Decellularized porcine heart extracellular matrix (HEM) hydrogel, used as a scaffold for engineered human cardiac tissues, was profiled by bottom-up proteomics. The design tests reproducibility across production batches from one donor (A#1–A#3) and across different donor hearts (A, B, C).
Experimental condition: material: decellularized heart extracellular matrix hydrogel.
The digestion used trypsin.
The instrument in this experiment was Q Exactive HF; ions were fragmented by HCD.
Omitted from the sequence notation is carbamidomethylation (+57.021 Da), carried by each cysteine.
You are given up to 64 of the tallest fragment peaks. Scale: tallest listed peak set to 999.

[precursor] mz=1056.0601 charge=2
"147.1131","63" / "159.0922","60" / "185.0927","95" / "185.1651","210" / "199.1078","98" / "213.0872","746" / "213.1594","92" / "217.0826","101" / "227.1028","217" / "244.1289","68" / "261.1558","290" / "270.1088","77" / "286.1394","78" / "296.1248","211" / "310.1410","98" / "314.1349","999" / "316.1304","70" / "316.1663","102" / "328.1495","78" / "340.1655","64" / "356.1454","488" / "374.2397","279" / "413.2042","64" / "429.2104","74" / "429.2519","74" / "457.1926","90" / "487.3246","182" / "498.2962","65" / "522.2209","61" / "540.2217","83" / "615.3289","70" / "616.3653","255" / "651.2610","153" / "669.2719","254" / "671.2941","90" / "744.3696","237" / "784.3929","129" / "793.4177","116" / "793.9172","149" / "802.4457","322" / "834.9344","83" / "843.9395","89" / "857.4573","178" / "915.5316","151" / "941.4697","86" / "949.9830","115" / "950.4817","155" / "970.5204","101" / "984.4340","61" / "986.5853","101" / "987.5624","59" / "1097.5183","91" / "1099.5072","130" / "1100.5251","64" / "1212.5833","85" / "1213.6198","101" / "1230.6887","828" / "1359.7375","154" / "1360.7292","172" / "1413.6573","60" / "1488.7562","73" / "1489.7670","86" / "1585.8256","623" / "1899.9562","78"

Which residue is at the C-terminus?
K, lysine.

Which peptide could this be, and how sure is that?
VLPDTPEEPFALWEILNK
Match probability: 99%

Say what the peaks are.
y_1 (147.1131); W immonium (159.0922); a_2 (185.1651); b_2 (213.1594); y_2-NH3 (244.1289); y_2 (261.1558); int(PDT-H2O) (296.1248); int(TPE-H2O) (310.1410); int(PDT) (314.1349); int(PFA) (316.1663); int(TPE) (328.1495); int(PEE) (356.1454); y_3 (374.2397); int(LWE) (429.2104); int(PFAL) (429.2519); int(TPEE) (457.1926); y_4 (487.3246); int(PFALW) (615.3289); y_5 (616.3653); int(PDTPEE) (669.2719); int(PFALWE) (744.3696); y_13++ (793.4177); y_13++ M+1 (793.9172); y_6 (802.4457); y_14-H2O++ (834.9344); y_14++ (843.9395); y_7 (915.5316); y_16-NH3++ (941.4697); y_16++ (949.9830); y_16++ M+1 (950.4817); y_10 (1230.6887); y_11 (1359.7375); y_11 M+1 (1360.7292); y_13 (1585.8256)

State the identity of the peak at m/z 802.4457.
m/z 802.4457 = y_6; the last 6 residues (WEILNK), charge 1+.

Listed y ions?
y1, y2, y3, y4, y5, y6, y7, y10, y11, y13, y14 and y16.

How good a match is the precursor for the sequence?
The deviation from the calculated m/z of 1056.0566 is +3.3 ppm.